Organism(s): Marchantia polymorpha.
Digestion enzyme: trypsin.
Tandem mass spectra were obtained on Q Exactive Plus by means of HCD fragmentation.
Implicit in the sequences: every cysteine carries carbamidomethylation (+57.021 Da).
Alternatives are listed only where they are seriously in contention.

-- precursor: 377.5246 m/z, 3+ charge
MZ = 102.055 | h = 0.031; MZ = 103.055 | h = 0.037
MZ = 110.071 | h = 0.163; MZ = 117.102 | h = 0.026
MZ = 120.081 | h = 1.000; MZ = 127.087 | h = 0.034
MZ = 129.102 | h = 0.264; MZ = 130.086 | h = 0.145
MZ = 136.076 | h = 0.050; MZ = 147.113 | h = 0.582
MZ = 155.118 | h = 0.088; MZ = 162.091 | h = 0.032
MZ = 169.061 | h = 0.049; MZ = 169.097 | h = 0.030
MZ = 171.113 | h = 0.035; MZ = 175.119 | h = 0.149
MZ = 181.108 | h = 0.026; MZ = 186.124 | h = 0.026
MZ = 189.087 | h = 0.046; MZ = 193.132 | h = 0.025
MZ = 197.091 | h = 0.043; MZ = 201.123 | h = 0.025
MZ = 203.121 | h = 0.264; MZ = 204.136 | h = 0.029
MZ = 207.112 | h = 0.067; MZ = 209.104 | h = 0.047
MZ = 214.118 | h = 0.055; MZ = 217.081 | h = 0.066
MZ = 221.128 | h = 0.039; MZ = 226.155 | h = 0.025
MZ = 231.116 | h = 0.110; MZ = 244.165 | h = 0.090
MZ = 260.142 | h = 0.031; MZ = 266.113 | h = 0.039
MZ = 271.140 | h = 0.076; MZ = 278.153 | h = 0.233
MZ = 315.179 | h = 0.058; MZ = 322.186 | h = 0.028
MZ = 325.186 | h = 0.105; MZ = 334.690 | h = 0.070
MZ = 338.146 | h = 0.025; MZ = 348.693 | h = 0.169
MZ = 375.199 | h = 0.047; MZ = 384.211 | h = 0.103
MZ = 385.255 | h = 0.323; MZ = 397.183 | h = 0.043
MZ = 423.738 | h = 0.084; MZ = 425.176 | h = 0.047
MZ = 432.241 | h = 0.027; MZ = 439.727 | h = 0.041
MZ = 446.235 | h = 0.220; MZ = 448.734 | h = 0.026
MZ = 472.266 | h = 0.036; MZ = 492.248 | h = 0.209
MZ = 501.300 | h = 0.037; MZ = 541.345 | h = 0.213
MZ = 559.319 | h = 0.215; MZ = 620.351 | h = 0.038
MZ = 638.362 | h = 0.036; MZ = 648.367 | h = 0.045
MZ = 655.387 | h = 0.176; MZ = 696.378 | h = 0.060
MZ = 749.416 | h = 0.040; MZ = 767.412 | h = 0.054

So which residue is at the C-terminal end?
Arginine, symbol R.

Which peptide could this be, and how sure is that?
1. FSEAHLAAER | 0.99

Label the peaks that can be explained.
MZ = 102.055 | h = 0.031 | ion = immonium E; MZ = 103.055 | h = 0.037 | ion = n/a
MZ = 110.071 | h = 0.163 | ion = immonium H; MZ = 117.102 | h = 0.026 | ion = n/a
MZ = 120.081 | h = 1.000 | ion = immonium F; MZ = 127.087 | h = 0.034 | ion = n/a
MZ = 129.102 | h = 0.264 | ion = n/a; MZ = 130.086 | h = 0.145 | ion = n/a
MZ = 136.076 | h = 0.050 | ion = n/a; MZ = 147.113 | h = 0.582 | ion = n/a
MZ = 155.118 | h = 0.088 | ion = n/a; MZ = 162.091 | h = 0.032 | ion = n/a
MZ = 169.061 | h = 0.049 | ion = n/a; MZ = 169.097 | h = 0.030 | ion = n/a
MZ = 171.113 | h = 0.035 | ion = n/a; MZ = 175.119 | h = 0.149 | ion = y1
MZ = 181.108 | h = 0.026 | ion = n/a; MZ = 186.124 | h = 0.026 | ion = n/a
MZ = 189.087 | h = 0.046 | ion = n/a; MZ = 193.132 | h = 0.025 | ion = n/a
MZ = 197.091 | h = 0.043 | ion = n/a; MZ = 201.123 | h = 0.025 | ion = n/a
MZ = 203.121 | h = 0.264 | ion = n/a; MZ = 204.136 | h = 0.029 | ion = n/a
MZ = 207.112 | h = 0.067 | ion = a2; MZ = 209.104 | h = 0.047 | ion = n/a
MZ = 214.118 | h = 0.055 | ion = n/a; MZ = 217.081 | h = 0.066 | ion = n/a
MZ = 221.128 | h = 0.039 | ion = n/a; MZ = 226.155 | h = 0.025 | ion = n/a
MZ = 231.116 | h = 0.110 | ion = n/a; MZ = 244.165 | h = 0.090 | ion = n/a
MZ = 260.142 | h = 0.031 | ion = n/a; MZ = 266.113 | h = 0.039 | ion = n/a
MZ = 271.140 | h = 0.076 | ion = n/a; MZ = 278.153 | h = 0.233 | ion = n/a
MZ = 315.179 | h = 0.058 | ion = n/a; MZ = 322.186 | h = 0.028 | ion = int AHL
MZ = 325.186 | h = 0.105 | ion = n/a; MZ = 334.690 | h = 0.070 | ion = n/a
MZ = 338.146 | h = 0.025 | ion = int EAH; MZ = 348.693 | h = 0.169 | ion = y6++
MZ = 375.199 | h = 0.047 | ion = y3; MZ = 384.211 | h = 0.103 | ion = y7++
MZ = 385.255 | h = 0.323 | ion = n/a; MZ = 397.183 | h = 0.043 | ion = n/a
MZ = 423.738 | h = 0.084 | ion = n/a; MZ = 425.176 | h = 0.047 | ion = int SEAH
MZ = 432.241 | h = 0.027 | ion = n/a; MZ = 439.727 | h = 0.041 | ion = y8-H2O++
MZ = 446.235 | h = 0.220 | ion = y4; MZ = 448.734 | h = 0.026 | ion = y8++
MZ = 472.266 | h = 0.036 | ion = n/a; MZ = 492.248 | h = 0.209 | ion = y9++
MZ = 501.300 | h = 0.037 | ion = n/a; MZ = 541.345 | h = 0.213 | ion = n/a
MZ = 559.319 | h = 0.215 | ion = y5; MZ = 620.351 | h = 0.038 | ion = n/a
MZ = 638.362 | h = 0.036 | ion = n/a; MZ = 648.367 | h = 0.045 | ion = n/a
MZ = 655.387 | h = 0.176 | ion = n/a; MZ = 696.378 | h = 0.060 | ion = y6
MZ = 749.416 | h = 0.040 | ion = n/a; MZ = 767.412 | h = 0.054 | ion = y7